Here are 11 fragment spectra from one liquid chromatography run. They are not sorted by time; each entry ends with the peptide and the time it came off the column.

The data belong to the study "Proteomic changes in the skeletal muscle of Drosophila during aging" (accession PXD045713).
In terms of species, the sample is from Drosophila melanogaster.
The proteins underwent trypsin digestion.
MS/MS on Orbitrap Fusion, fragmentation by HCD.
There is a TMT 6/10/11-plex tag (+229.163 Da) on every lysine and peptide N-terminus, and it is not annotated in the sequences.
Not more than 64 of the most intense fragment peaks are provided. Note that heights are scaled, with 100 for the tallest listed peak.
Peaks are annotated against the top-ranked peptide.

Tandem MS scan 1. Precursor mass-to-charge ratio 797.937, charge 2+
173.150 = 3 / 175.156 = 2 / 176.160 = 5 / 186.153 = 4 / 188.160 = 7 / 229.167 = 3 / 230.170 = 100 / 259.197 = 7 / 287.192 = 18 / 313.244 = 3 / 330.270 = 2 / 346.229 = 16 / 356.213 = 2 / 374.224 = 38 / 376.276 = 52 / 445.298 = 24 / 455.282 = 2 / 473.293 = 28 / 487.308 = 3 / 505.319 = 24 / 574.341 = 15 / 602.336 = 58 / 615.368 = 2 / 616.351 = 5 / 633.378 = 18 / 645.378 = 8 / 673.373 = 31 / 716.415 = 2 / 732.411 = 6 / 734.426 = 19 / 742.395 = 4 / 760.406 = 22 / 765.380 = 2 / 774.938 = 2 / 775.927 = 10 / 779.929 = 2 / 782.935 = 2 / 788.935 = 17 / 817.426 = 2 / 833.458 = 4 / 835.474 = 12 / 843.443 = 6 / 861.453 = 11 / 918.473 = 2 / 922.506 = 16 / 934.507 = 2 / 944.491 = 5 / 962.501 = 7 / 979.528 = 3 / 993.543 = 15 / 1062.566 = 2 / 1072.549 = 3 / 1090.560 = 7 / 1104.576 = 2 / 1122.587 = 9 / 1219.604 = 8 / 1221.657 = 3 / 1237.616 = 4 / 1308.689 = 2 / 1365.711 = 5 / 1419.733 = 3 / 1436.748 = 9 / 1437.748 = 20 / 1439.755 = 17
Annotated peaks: 376.276 y1 +K, 505.319 y2 +E, 633.378 y3 +Q, 734.426 y4 +T, 835.474 y5 +T, 922.506 y6 +S, 993.543 y7 +A, 1122.587 y8 +E, 1221.657 y9 +V, 1308.689 y10 +S, 287.192 b1 +G, 374.224 b2 +S, 473.293 b3 +V, 602.336 b4 +E, 673.373 b5 +A, 760.406 b6 +S, 861.453 b7 +T, 962.501 b8 +T, 1090.560 b9 +Q, 1219.604 b10 +E, 487.308 y2-H2O, 615.368 y3-H2O, 616.351 y3-NH3, 716.415 y4-H2O, 1104.576 y8-H2O, 356.213 b2-H2O, 455.282 b3-H2O, 742.395 b6-H2O, 843.443 b7-H2O, 944.491 b8-H2O, 1072.549 b9-H2O, 259.197 a1, 346.229 a2, 445.298 a3, 574.341 a4, 645.378 a5, 732.411 a6, 833.458 a7, 934.507 a8, 1062.566 a9, 788.935 parent-H2O(2+), 230.170 tag ion
Proposed peptide: GSVEASTTQEK
Posterior probability: 99%
Competing matches: none
Eluted at 29.8 min

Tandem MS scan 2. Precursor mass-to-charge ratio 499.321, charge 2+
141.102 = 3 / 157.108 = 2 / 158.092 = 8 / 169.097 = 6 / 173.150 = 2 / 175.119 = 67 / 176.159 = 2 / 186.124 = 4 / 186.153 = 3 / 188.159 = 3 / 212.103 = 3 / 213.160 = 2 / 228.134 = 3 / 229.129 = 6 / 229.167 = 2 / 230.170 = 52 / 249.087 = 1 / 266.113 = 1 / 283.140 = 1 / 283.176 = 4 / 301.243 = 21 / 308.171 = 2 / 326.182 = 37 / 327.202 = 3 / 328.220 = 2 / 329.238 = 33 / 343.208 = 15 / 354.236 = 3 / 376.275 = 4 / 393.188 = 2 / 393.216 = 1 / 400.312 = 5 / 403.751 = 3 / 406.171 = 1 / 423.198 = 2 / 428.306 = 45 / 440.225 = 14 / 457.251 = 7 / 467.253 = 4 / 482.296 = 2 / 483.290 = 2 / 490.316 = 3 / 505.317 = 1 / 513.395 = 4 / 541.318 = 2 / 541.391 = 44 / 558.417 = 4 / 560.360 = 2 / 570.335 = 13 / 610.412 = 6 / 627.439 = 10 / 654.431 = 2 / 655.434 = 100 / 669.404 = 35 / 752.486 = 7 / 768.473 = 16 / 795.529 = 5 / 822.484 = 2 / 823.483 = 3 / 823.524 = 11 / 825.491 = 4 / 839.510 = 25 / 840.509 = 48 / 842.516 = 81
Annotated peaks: 175.119 y1 +R, 343.208 y3 +PA, 457.251 y4 +N, 229.129 y4(2+), 570.335 y5 +L, 669.404 y6 +V, 329.238 b1 +V, 428.306 b2 +V, 541.391 b3 +L, 655.434 b4 +N, 752.486 b5 +P, 823.524 b6 +A, 157.108 y1-H2O, 158.092 y1-NH3, 326.182 y3-NH3, 440.225 y4-NH3, 301.243 a1, 400.312 a2, 513.395 a3, 627.439 a4, 795.529 a6, 490.316 parent-H2O(2+), 141.102 internal-PA-CO, 169.097 internal-PA, 212.103 internal-NP, 213.160 internal-VL, 228.134 internal-LN, 283.140 internal-NPA, 327.202 internal-VLN, 230.170 tag ion
Proposed peptide: VVLNPAR
Posterior probability: 99%
Competing matches: none
Eluted at 42.4 min

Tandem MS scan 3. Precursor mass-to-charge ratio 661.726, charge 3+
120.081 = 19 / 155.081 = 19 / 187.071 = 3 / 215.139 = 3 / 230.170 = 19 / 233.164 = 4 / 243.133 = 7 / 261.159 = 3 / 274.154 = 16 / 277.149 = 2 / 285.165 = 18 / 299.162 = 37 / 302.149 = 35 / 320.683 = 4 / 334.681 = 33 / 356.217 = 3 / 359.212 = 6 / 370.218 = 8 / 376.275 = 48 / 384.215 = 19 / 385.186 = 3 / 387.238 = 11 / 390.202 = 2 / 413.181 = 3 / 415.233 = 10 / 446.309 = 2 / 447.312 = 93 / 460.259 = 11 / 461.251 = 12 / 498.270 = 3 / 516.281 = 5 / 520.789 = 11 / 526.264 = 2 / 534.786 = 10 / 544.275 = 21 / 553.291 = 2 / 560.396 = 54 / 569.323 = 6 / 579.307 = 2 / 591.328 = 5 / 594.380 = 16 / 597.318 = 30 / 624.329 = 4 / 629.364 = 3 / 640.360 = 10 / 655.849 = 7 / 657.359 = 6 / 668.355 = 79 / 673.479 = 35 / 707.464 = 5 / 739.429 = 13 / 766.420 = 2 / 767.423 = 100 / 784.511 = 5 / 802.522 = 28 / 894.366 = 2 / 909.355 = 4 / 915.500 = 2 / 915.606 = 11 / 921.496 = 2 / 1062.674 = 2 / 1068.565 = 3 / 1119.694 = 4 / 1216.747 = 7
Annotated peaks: 376.275 y1 +K, 447.312 y2 +A, 560.396 y3 +L, 673.479 y4 +L, 802.522 y5 +E, 915.606 y6 +L, 1062.674 y7 +F, 1119.694 y8 +G, 1216.747 y9 +P, 359.212 b1 +E, 460.259 b2 +T, 597.318 b3 +H, 299.162 b3(2+), 668.355 b4 +A, 334.681 b4(2+), 767.423 b5 +V, 384.215 b5(2+), 921.496 b7 +PG, 461.251 b7(2+), 1068.565 b8 +F, 534.786 b8(2+), 591.328 b9(2+) +L, 655.849 b10(2+) +E, 784.511 y5-H2O, 579.307 b3-H2O, 569.323 a3, 640.360 a4, 739.429 a5, 155.081 internal-PG, 215.139 internal-LE-CO, 233.164 internal-FL-CO, 243.133 internal-LE, 261.159 internal-FL, 302.149 internal-PGF, 356.217 internal-LEL, 390.202 internal-FLE, 415.233 internal-PGFL, 544.275 internal-PGFLE, 657.359 internal-PGFLEL, 120.081 imm F, 230.170 tag ion
Proposed peptide: ETHAVPGFLELLAK
Posterior probability: 99%
Competing matches: none
Eluted at 120.9 min

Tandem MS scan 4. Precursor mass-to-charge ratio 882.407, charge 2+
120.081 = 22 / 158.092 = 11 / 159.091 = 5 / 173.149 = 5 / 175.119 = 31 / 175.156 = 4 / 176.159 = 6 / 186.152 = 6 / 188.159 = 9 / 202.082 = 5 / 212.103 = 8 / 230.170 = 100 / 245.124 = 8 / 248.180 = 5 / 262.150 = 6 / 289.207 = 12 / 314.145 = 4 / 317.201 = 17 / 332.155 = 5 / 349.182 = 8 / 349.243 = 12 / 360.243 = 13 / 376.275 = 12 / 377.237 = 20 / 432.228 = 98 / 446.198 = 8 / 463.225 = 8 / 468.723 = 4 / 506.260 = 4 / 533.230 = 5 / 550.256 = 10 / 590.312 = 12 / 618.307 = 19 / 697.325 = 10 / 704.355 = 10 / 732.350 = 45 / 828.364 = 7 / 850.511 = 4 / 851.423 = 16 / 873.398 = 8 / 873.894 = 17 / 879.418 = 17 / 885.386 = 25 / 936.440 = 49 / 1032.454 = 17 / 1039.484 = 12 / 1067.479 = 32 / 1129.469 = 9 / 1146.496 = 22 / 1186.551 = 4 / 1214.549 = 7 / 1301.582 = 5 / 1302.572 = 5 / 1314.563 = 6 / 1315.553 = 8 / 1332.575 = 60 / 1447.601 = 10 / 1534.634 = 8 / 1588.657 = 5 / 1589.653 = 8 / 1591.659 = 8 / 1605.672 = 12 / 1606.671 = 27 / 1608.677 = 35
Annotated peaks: 175.119 y1 +R, 262.150 y2 +S, 349.182 y3 +S, 463.225 y4 +N, 550.256 y5 +S, 697.325 y6 +F, 828.364 y7 +M, 885.386 y8 +G, 1032.454 y9 +F, 1146.496 y10 +N, 1332.575 y11 +W, 1447.601 y12 +D, 317.201 b1 +S, 432.228 b2 +D, 618.307 b3 +W, 732.350 b4 +N, 879.418 b5 +F, 936.440 b6 +G, 1067.479 b7 +M, 1214.549 b8 +F, 1301.582 b9 +S, 158.092 y1-NH3, 245.124 y2-NH3, 332.155 y3-NH3, 446.198 y4-NH3, 533.230 y5-NH3, 1129.469 y10-NH3, 1314.563 y11-H2O, 1315.553 y11-NH3, 289.207 a1, 590.312 a3, 704.355 a4, 851.423 a5, 1039.484 a7, 1186.551 a8, 873.398 parent-H2O(2+), 873.894 parent-NH3(2+), 202.082 internal-SN, 120.081 imm F, 159.091 imm W, 230.170 tag ion
Proposed peptide: SDWNFGMFSNSSR
Posterior probability: 99%
Competing matches: none
Eluted at 88.3 min

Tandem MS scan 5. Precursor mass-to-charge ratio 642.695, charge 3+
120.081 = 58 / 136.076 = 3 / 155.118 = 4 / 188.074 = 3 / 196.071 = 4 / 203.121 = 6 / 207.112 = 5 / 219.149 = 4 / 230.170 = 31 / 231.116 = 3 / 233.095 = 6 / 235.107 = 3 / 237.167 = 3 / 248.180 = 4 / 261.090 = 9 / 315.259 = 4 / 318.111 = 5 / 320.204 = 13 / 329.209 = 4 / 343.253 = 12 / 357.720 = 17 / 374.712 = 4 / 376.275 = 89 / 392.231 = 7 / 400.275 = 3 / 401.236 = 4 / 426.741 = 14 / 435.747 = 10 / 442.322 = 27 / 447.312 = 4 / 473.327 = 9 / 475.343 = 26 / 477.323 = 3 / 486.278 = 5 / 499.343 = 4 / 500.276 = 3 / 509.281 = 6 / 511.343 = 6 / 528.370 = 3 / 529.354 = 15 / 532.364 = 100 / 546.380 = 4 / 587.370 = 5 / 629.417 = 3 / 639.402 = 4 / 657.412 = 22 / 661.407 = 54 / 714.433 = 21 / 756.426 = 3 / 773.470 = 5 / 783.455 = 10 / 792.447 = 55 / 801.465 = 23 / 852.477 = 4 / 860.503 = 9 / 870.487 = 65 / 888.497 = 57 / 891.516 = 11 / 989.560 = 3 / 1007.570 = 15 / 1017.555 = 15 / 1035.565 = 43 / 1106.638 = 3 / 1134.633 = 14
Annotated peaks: 376.275 y1 +K, 475.343 y2 +V, 532.364 y3 +G, 661.407 y4 +E, 792.447 y5 +M, 891.516 y6 +V, 343.253 b1 +L, 442.322 b2 +V, 529.354 b3 +S, 657.412 b4 +Q, 714.433 b5 +G, 801.465 b6 +S, 888.497 b7 +S, 1035.565 b8 +F, 1134.633 b9 +V, 511.343 b3-H2O, 639.402 b4-H2O, 783.455 b6-H2O, 870.487 b7-H2O, 1017.555 b8-H2O, 315.259 a1, 629.417 a4, 773.470 a6, 860.503 a7, 1007.570 a8, 1106.638 a9, 203.121 internal-VM-CO, 207.112 internal-SF-CO, 231.116 internal-VM, 233.095 internal-ME-CO, 235.107 internal-SF, 261.090 internal-ME, 318.111 internal-MEG, 120.081 imm F, 230.170 tag ion
Proposed peptide: LVSQGSSFVMEGVK
Posterior probability: 99%
Competing matches: none
Eluted at 88.2 min

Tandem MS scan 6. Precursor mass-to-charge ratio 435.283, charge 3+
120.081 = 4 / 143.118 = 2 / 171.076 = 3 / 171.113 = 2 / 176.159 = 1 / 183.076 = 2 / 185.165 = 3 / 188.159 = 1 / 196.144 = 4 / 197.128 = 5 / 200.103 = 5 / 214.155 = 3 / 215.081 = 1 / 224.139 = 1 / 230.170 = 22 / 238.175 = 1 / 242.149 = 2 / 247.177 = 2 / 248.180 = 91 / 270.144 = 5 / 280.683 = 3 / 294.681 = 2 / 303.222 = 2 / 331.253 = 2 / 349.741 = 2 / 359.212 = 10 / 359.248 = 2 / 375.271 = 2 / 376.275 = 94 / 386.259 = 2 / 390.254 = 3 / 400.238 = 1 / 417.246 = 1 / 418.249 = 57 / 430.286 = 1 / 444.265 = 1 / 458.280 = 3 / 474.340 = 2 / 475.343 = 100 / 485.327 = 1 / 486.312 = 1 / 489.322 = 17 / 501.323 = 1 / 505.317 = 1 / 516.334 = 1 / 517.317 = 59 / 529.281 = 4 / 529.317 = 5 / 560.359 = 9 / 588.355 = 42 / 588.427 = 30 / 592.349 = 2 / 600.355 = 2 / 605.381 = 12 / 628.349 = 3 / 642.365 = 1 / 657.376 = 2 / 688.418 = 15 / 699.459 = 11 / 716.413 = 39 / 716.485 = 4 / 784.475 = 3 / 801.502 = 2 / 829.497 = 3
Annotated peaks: 376.275 y1 +K, 475.343 y2 +V, 238.175 y2(2+), 588.427 y3 +I, 716.485 y4 +Q, 418.249 b2 +ST, 517.317 b3 +V, 588.355 b4 +A, 716.413 b5 +Q, 829.497 b6 +I, 359.248 y1-NH3, 699.459 y4-NH3, 400.238 b2-H2O, 390.254 a2, 489.322 a3, 560.359 a4, 688.418 a5, 801.502 a6, 143.118 internal-VA-CO, 171.113 internal-VA, 200.103 internal-AQ, 214.155 internal-QI-CO, 242.149 internal-QI, 230.170 tag ion
Proposed peptide: STVAQIVK
Posterior probability: 99%
Competing matches: none
Eluted at 36.5 min

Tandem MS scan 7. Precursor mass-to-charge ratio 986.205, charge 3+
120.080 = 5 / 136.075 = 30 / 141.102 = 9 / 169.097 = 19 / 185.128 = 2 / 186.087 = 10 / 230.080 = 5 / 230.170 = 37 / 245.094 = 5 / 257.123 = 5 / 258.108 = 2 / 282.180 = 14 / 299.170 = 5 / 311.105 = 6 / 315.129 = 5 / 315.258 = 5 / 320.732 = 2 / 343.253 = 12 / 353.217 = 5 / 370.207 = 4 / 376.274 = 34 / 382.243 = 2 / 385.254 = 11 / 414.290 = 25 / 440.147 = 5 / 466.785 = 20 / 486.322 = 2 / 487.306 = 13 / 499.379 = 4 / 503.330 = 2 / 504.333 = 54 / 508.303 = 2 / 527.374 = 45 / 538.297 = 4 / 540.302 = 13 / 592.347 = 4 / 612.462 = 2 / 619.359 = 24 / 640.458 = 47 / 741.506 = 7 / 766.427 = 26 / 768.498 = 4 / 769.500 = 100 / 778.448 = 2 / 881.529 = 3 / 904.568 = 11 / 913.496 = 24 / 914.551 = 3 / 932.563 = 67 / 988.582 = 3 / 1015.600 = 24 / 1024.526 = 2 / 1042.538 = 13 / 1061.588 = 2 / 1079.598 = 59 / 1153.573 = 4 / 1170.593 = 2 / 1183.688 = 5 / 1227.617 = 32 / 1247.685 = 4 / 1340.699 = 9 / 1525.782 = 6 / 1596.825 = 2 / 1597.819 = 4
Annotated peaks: 376.274 y1 +K, 504.333 y2 +Q, 619.359 y3 +D, 766.427 y4 +F, 913.496 y5 +F, 1042.538 y6 +E, 1170.593 y7 +Q, 1227.617 y8 +G, 1340.699 y9 +L, 1525.782 y11 +GQ, 1596.825 y12 +A, 343.253 b1 +L, 414.290 b2 +A, 527.374 b3 +I, 640.458 b4 +I, 769.500 b5 +E, 932.563 b6 +Y, 1079.598 b7 +M(ox), 1247.685 b9 +PA, 486.322 y2-H2O, 487.306 y2-NH3, 1024.526 y6-H2O, 1153.573 y7-NH3, 914.551 b6-H2O, 1015.600 b7-CH4SO, 1061.588 b7-H2O, 1183.688 b9-CH4SO, 315.258 a1, 499.379 a3, 612.462 a4, 741.506 a5, 904.568 a6, 141.102 internal-PA-CO, 169.097 internal-PA, 185.128 internal-AI, 186.087 internal-GQ, 245.094 internal-M(ox)P, 257.123 internal-AGQ, 258.108 internal-QE, 282.180 internal-PAL, 299.170 internal-GQL, 311.105 internal-YM(ox), 315.129 internal-GQE, 353.217 internal-PALA, 370.207 internal-LAGQ, 440.147 internal-EYM(ox), 538.297 internal-PALAGQ, 120.080 imm F, 136.075 imm Y, 230.170 tag ion
Proposed peptide: LAIIEYM(ox)PALAGQLGQEFFDQK
Posterior probability: 99%
Competing matches: none
Eluted at 141.9 min

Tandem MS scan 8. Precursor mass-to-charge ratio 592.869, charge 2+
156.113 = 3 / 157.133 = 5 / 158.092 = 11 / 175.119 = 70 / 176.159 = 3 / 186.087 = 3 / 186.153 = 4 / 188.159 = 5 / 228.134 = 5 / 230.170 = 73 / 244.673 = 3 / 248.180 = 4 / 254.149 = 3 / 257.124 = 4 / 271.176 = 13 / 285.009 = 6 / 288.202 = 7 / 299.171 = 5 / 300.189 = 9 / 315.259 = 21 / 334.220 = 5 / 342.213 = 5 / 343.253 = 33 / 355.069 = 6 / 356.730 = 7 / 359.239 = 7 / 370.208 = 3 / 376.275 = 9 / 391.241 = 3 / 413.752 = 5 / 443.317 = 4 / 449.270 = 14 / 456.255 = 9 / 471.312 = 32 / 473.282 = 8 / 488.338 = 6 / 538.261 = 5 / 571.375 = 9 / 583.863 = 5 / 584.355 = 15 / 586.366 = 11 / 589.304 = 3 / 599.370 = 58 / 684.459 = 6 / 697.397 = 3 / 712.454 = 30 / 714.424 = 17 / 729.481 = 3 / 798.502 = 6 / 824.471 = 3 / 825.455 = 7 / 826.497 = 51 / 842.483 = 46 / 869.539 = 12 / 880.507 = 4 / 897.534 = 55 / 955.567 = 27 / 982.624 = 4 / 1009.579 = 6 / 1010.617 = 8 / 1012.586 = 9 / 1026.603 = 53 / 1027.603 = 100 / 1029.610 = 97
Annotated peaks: 175.119 y1 +R, 288.202 y2 +I, 359.239 y3 +A, 473.282 y4 +N, 586.366 y5 +L, 714.424 y6 +Q, 842.483 y7 +Q, 343.253 b1 +L, 471.312 b2 +Q, 599.370 b3 +Q, 712.454 b4 +L, 826.497 b5 +N, 897.534 b6 +A, 1010.617 b7 +I, 158.092 y1-NH3, 271.176 y2-NH3, 342.213 y3-NH3, 456.255 y4-NH3, 697.397 y6-NH3, 825.455 y7-NH3, 880.507 b6-NH3, 315.259 a1, 443.317 a2, 571.375 a3, 684.459 a4, 798.502 a5, 869.539 a6, 982.624 a7, 583.863 parent-H2O(2+), 584.355 parent-NH3(2+), 186.087 internal-NA, 228.134 internal-LN, 257.124 internal-QQ, 299.171 internal-LNA, 370.208 internal-QQL, 230.170 tag ion
Proposed peptide: LQQLNAIR
Posterior probability: 99%
Competing matches: none
Eluted at 56.2 min

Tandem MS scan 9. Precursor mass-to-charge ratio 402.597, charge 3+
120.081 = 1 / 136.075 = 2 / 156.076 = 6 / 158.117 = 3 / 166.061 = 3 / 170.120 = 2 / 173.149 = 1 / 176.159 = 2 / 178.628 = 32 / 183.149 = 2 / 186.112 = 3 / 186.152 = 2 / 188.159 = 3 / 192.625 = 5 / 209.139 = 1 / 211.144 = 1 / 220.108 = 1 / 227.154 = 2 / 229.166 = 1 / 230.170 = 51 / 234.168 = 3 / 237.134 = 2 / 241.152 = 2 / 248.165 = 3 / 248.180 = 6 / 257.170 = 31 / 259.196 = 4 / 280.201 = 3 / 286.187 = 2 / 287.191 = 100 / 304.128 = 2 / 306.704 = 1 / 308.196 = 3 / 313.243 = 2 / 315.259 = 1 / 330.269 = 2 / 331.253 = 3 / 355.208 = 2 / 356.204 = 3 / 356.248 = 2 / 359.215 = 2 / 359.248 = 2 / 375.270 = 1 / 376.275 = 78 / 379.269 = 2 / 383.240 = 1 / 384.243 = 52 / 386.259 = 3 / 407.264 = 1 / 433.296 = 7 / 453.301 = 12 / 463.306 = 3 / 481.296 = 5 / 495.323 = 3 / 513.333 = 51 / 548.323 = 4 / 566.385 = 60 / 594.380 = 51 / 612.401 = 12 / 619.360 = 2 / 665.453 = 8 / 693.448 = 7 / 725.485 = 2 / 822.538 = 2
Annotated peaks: 376.275 y1 +K, 513.333 y2 +H, 257.170 y2(2+), 612.401 y3 +V, 306.704 y3(2+), 725.485 y4 +L, 822.538 y5 +P, 287.191 b1 +G, 384.243 b2 +P, 481.296 b3 +P, 594.380 b4 +L, 693.448 b5 +V, 359.248 y1-NH3, 495.323 y2-H2O, 259.196 a1, 356.248 a2, 453.301 a3, 566.385 a4, 665.453 a5, 183.149 internal-PL-CO, 209.139 internal-VH-CO, 211.144 internal-PL, 237.134 internal-VH, 308.196 internal-PPL, 407.264 internal-PPLV, 230.170 tag ion
Proposed peptide: GPPLVHK
Posterior probability: 99%
Competing matches: none
Eluted at 38.4 min

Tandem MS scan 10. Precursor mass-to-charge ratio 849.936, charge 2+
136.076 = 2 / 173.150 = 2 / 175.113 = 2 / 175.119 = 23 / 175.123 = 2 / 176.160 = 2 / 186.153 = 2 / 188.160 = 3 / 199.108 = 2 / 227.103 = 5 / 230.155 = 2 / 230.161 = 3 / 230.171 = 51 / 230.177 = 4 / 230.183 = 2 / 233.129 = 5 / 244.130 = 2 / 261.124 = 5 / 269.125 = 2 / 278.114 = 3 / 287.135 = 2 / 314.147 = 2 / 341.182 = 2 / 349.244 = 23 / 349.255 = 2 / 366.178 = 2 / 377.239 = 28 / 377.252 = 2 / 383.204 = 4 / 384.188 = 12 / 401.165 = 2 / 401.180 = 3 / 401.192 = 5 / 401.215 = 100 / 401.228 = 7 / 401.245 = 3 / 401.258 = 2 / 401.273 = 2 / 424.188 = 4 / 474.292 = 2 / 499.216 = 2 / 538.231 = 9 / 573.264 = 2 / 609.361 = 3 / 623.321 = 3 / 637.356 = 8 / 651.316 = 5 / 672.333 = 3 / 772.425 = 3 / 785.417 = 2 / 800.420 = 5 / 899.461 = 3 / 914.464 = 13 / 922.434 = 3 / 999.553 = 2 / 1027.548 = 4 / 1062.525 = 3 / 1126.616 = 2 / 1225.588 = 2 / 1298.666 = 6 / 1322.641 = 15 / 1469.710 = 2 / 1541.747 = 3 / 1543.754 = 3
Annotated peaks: 175.119 y1 +R, 401.215 y3 +PE, 573.264 y5 +GD, 672.333 y6 +V, 785.417 y7 +I, 899.461 y8 +N, 1062.525 y9 +Y, 1225.588 y10 +Y, 1322.641 y11 +P, 377.239 b1 +F, 474.292 b2 +P, 637.356 b3 +Y, 800.420 b4 +Y, 914.464 b5 +N, 1027.548 b6 +I, 1126.616 b7 +V, 1298.666 b9 +GD, 287.135 y2-NH3, 383.204 y3-H2O, 384.188 y3-NH3, 499.216 y4-NH3, 349.244 a1, 609.361 a3, 772.425 a4, 999.553 a6, 199.108 internal-PE-CO, 227.103 internal-PE, 233.129 internal-PY-CO, 261.124 internal-PY, 278.114 internal-YN, 424.188 internal-PYY, 538.231 internal-PYYN, 651.316 internal-PYYNI, 136.076 imm Y, 230.171 tag ion
Proposed peptide: FPYYNIVGDPER
Posterior probability: 99%
Competing matches: none
Eluted at 88.4 min

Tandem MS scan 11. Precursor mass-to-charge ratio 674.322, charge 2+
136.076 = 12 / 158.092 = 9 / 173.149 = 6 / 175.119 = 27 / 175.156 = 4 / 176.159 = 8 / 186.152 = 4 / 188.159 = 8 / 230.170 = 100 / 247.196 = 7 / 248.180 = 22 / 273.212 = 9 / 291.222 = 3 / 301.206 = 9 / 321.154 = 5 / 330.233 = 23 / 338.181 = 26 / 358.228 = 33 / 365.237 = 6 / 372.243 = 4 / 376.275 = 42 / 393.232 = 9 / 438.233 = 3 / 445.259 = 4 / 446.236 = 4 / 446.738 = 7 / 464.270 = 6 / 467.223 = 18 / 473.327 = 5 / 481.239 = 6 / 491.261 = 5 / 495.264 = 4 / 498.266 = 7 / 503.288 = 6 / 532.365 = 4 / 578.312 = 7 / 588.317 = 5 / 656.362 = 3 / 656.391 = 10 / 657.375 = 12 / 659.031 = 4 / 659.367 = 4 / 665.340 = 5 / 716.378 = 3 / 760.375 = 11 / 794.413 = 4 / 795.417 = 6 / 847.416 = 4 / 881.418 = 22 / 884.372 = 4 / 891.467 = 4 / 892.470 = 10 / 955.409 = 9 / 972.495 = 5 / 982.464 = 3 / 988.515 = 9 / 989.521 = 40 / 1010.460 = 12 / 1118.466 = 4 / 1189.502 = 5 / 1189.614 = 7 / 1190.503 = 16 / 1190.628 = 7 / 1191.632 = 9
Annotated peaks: 175.119 y1 +R, 338.181 y2 +Y, 467.223 y3 +E, 884.372 y7, 955.409 y8 +A, 393.232 b1 +Y, 464.270 b2 +A, 578.312 b3 +N, 665.340 b4 +S, 881.418 b6 +TD, 1010.460 b7 +E, 158.092 y1-NH3, 321.154 y2-NH3, 365.237 a1, 982.464 a7, 136.076 imm Y, 230.170 tag ion
Proposed peptide: YANSTDEYR
Posterior probability: 99%
Competing matches: none
Eluted at 28.9 min